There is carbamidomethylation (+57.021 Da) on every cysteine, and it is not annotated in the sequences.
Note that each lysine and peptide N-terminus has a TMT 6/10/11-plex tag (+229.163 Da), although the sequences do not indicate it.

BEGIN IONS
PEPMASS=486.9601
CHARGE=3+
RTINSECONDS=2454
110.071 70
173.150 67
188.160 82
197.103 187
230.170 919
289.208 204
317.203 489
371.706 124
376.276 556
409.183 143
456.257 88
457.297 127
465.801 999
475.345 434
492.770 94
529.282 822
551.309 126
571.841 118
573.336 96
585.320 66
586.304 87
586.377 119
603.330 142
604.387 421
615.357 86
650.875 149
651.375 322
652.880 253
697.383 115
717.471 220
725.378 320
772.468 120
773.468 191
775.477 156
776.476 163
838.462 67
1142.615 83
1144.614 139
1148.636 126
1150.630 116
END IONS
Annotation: 376.276 -> y(1) +K | 475.345 -> y(2) +V | 604.387 -> y(3) +E | 717.471 -> y(4) +I | 465.801 -> y(6) 2+ +GR | 571.841 -> y(8) 2+ +PD | 317.203 -> b(1) +S | 529.282 -> b(3) +PD | 586.304 -> b(4) +G | 371.706 -> b(5) 2+ +R | 492.770 -> b(7) 2+ +IE | 586.377 -> y(3)-H2O | 725.378 -> b(5)-NH3 | 838.462 -> b(6)-NH3 | 289.208 -> a(1) | 456.257 -> int GRIE | 230.170 -> intact tag
ID: SPDGRIEVK (high, 99%)
Calculated mass: 1457.8608 Da
Intensity explained: 66%
Bonds covered: 7 of 8
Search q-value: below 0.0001
Taxon: Mus musculus
Observed mass: 1457.858 Da

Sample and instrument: In terms of species, the sample is from Mus musculus. Peptides were generated by digestion with trypsin. Tandem mass spectra were obtained on Orbitrap Eclipse by means of HCD fragmentation.